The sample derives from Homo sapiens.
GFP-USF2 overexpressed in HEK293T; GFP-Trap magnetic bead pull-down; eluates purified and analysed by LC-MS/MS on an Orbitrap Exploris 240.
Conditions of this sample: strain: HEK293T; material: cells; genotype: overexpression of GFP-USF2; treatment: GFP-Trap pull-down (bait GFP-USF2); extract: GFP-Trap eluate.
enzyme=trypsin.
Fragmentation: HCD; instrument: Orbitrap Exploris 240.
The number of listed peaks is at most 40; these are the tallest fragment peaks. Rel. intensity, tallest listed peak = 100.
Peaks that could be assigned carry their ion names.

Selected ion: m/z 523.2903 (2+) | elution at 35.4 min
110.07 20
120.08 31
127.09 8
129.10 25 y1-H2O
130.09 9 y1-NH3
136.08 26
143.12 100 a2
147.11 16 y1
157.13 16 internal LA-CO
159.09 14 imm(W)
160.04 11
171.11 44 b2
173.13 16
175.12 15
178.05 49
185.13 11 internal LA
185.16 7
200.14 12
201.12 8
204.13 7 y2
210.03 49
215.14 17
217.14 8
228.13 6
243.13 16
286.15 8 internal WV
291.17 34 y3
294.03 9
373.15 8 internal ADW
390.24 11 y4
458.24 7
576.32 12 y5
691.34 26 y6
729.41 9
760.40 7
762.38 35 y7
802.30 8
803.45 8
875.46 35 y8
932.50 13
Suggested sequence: AVLADWVSGK (confidence 0.99)
PTMs: none
Formula: C48H76N12O14
Precursor mass error: +5.4 ppm
Explained intensity: 53%
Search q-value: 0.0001
Protein: Guanine nucleotide-binding protein-like 3-like protein (GNL3L, Q9NVN8)
Protein positions: 387-396
Protein's organism: Homo sapiens
Stretches of unproven order: A1-V2